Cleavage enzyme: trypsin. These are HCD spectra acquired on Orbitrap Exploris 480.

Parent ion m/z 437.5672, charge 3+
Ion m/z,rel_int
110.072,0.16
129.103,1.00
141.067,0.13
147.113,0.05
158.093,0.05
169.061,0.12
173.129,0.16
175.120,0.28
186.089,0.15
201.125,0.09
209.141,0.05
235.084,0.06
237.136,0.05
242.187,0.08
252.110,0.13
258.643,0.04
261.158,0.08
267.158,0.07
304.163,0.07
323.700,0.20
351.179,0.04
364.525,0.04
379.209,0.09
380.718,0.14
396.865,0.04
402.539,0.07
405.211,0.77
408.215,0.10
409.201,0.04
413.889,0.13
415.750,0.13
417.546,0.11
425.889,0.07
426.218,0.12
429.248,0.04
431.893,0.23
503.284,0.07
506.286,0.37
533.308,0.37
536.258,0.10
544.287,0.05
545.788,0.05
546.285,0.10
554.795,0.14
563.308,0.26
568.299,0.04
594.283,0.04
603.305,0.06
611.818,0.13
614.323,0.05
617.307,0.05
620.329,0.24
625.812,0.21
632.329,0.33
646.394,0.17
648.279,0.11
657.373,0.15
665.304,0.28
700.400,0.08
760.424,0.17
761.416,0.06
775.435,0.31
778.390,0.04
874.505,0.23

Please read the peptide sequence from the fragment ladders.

At charge 3+, a precursor m/z of 437.5672 gives a neutral mass of 1309.680 Da.

Series: y; read from: C-terminus; start: water plus a proton (19.018):
y1 175.120: +156.102 = R
y2 304.163: +129.043 = E
y3 405.211: +101.048 = T
y4 533.308: +128.097 = K
y5 646.394: +113.086 = L/I
y6 775.435: +129.041 = E
y7 874.505: +99.070 = V
Last y ion to whole peptide (MH+): 436.18 = residues left unassigned

Start at 1.007 (a proton) and follow the b series from the N-terminus:
b2 186.089: +185.082 = perhaps A + N, or G + Q (order unknown)
b(n) 536.258: +350.169 = residues left unassigned
b(n) 665.304: +129.046 = E
b(n) 778.390: +113.086 = L/I

Given the precursor mass, the b ion at 186.089 and the y ion at 874.505 break bonds that are 251.10 apart: perhaps H + N (order unknown)

Result: {185.082}{251.10}VELKTER, incomplete where a mass is shown. Leu and Ile weigh the same, so both are written L.

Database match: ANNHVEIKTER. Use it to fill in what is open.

- AN: calculated 185.080, observed 185.082
- NH: calculated 251.102, observed 251.10
Its calculated mass is 1309.674 Da, and the precursor gives 1309.680.

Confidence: 0.99
Peak assignments: 175.120 is y1; 304.163 is y2; 405.211 is y3; 533.308 is y4; 267.158 is y4(2+); 646.394 is y5; 323.700 is y5(2+); 775.435 is y6; 874.505 is y7; 506.286 is y8(2+); 563.308 is y9(2+); 620.329 is y10(2+); 413.889 is y10(3+); 186.089 is b2; 536.258 is b5; 665.304 is b6; 778.390 is b7; 258.643 is y4-NH3(2+); 554.795 is y9-NH3(2+); 611.818 is y10-NH3(2+); 169.061 is b2-NH3; 648.279 is b6-NH3; 158.093 is a2; 431.893 is p-NH3(3+); 209.141 is internal HV-CO; 237.136 is internal HV; 242.187 is internal IK; 252.110 is internal NH; 351.179 is internal NHV; 110.072 is imm(H)